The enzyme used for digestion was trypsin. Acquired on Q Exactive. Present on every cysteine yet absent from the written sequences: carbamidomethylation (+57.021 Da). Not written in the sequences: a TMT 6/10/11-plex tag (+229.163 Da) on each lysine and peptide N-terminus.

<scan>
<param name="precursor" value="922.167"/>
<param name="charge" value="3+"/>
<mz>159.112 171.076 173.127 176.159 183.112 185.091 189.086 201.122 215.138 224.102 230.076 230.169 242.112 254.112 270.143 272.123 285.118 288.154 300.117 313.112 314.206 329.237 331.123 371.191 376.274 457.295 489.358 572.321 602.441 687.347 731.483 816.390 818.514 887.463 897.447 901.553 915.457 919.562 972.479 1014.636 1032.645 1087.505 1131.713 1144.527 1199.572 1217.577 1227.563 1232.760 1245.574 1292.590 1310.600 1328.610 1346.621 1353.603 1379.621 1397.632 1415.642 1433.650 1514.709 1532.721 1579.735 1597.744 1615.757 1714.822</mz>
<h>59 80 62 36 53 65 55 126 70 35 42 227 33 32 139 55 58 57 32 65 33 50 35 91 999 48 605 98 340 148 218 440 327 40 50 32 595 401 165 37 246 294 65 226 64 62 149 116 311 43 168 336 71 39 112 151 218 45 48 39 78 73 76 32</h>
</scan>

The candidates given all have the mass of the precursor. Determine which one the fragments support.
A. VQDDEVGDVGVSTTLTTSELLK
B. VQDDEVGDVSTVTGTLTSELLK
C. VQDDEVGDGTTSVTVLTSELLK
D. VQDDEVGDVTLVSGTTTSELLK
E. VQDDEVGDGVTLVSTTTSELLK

C; VQDDEVGDGTTSVTVLTSELLK. For the b and y ions, the match counts are 14 for A, 15 for B, 22 for C, 14 for D and 15 for E.

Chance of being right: 99%
Peak labels:
int TS-H2O	171.076
int VT-CO	173.127
int VT-H2O	183.112
int TS	189.086
int VT	201.122
int LT	215.138
int GDG	230.076
intact tag	230.169
int TSV-H2O	270.143
int VGD	272.123
int TSV	288.154
int TVL	314.206
b1	329.237
int GDGT	331.123
y1	376.274
b2	457.295
y2	489.358
b3	572.321
y3	602.441
b4	687.347
y4	731.483
b5	816.390
y5	818.514
a6	887.463
b6-H2O	897.447
y6-H2O	901.553
b6	915.457
y6	919.562
b7	972.479
y7-H2O	1014.636
y7	1032.645
b8	1087.505
y8	1131.713
b9	1144.527
a10	1217.577
b10-H2O	1227.563
y9	1232.760
b10	1245.574
b11-H2O	1328.610
b11	1346.621
b12-H2O	1415.642
b12	1433.650
b13-H2O	1514.709
b13	1532.721
b14-H2O	1615.757
b15-H2O	1714.822